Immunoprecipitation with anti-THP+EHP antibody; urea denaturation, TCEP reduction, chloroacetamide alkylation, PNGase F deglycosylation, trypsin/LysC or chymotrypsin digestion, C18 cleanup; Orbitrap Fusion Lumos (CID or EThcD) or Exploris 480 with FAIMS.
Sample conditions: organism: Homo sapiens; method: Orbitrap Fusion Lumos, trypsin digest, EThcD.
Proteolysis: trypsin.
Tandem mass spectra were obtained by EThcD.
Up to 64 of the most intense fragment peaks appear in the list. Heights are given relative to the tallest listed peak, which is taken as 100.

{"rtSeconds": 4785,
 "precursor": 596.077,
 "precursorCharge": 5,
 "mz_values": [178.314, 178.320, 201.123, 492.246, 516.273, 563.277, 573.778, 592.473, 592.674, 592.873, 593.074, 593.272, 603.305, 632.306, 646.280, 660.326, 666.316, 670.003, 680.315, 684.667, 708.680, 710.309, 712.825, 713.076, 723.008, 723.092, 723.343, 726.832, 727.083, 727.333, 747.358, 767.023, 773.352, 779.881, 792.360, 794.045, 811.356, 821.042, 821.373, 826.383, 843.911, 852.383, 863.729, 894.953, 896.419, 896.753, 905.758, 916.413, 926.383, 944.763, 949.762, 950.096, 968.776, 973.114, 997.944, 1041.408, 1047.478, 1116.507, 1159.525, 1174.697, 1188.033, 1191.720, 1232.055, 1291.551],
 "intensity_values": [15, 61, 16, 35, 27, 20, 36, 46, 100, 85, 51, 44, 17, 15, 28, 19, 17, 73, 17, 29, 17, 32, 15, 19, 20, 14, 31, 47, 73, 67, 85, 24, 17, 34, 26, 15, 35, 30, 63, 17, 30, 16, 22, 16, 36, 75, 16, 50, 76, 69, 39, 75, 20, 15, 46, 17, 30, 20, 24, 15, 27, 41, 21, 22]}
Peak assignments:
m/z 826.383: y21+++
m/z 950.096: y24+++ +GWQ
m/z 516.273: z4+
m/z 603.305: z5+ +S
m/z 660.326: z6+ +G
m/z 747.358: z7+ +S
m/z 492.246: z9++ +VH
m/z 573.778: z10++ +Y
m/z 666.316: z12++ +GQ
m/z 779.881: z14++ +NI
m/z 843.911: z15++ +Q
m/z 684.667: z18+++ +DLH
m/z 723.008: z19+++ +D
m/z 821.042: z21+++ +YM
m/z 863.729: z22+++ +Q
m/z 944.763: z24+++ +GW
m/z 680.315: c5+
m/z 811.356: c6+ +M
m/z 926.383: c7+ +D
m/z 1041.408: c8+ +D
m/z 1291.551: c10+ +LH
m/z 646.280: c10++
m/z 710.309: c11++ +Q
m/z 852.383: c14++ +NIG
m/z 916.413: c15++ +Q
m/z 997.944: c16++ +Y
m/z 1047.478: c17++ +V
m/z 1159.525: c19++ +HS
m/z 773.352: c19+++
m/z 1188.033: c20++ +G
m/z 792.360: c20+++
m/z 821.373: c21+++ +S
m/z 896.419: c23+++ +KP
m/z 949.762: c24+++ +C(cam)
m/z 592.473: precursor-H2O^5
m/z 592.674: precursor-NH3^5
m/z 592.873: precursor-NH3^5 isotope
m/z 593.074: precursor-NH3^5 2nd isotope
m/z 593.272: precursor-NH3^5 3rd isotope
m/z 723.343: z19+++ isotope
m/z 896.753: c23+++ isotope
Plausible peptides:
* QGWQYMDDLHQNIGQYVHSGSKPC(cam)K 0.99
Modified residues: carbamidomethylation on C24
Formula: C129H190N38O40S2
Calculated mass: 2975.3443 Da
Cleavages seen: 20 of 24